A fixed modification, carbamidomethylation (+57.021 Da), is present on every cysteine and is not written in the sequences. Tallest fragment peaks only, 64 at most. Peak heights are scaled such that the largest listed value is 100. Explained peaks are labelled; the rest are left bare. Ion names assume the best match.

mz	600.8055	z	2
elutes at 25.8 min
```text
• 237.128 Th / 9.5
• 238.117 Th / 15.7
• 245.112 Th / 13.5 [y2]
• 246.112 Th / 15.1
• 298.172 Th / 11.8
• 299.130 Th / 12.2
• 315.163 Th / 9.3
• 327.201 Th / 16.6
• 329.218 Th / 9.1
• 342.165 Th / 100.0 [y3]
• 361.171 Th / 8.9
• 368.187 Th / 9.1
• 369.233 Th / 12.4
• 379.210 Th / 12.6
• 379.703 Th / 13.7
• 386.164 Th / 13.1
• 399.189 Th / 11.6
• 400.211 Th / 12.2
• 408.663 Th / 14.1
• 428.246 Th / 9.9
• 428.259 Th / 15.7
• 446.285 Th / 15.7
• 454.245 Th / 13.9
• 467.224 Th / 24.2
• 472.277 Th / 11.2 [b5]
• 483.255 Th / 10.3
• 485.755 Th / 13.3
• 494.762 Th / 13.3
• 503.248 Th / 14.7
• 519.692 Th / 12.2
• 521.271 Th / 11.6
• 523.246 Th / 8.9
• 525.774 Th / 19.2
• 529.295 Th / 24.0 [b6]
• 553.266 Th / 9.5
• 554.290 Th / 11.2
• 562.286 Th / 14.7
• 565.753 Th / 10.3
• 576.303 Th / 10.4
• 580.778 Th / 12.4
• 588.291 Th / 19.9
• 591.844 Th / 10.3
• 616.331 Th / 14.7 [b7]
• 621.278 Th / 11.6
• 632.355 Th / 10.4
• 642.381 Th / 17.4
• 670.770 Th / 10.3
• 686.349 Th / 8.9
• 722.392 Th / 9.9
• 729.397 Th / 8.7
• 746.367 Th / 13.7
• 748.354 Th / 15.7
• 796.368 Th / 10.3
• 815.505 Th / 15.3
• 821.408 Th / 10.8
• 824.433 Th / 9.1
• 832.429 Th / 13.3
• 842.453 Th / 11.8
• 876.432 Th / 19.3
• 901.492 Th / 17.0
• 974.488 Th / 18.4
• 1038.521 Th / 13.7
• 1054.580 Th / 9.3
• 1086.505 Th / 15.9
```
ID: SAVLTGSAATPPE
Chance of being right: 0.75
Close rivals: something unlisted (prob. 0.25)
Precursor neutral mass: 1199.596 Da

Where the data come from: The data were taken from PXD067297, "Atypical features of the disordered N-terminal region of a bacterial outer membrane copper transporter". Sample: Caulobacter vibrioides NA1000. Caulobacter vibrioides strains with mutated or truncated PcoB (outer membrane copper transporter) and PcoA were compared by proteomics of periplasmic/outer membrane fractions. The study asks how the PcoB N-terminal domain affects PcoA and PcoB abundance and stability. Recorded for this sample: strain: NA1000; medium: PYE. Proteins were proteolysed with trypsin. The peptides were measured on timsTOF Pro.